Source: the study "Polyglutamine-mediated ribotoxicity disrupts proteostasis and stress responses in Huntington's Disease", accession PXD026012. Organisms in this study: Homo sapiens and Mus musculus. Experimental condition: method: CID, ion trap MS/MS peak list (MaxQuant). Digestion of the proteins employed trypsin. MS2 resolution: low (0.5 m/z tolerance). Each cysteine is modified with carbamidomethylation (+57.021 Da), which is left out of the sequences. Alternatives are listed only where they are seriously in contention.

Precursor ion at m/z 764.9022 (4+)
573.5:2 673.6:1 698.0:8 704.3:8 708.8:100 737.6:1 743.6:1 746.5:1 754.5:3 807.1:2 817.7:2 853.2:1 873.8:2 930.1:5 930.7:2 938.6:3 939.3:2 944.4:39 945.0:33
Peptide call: LIPDSIGKDIEK[+43.0058]ACQSIYPLHDVFVR - 20%; else [+43.0058]-LIPDSIGKDIEKACQSIYPLHDVFVR - 10%; else LIPDSIGK[+43.0058]DIEKACQSIYPLHDVFVR - 5%
Measured neutral mass: 3055.580 Da
Labelled peaks (first sequence):
ion	m/z
y24³⁺	944.4
y6-H2O	754.5
y15²⁺	938.6
y13²⁺	817.7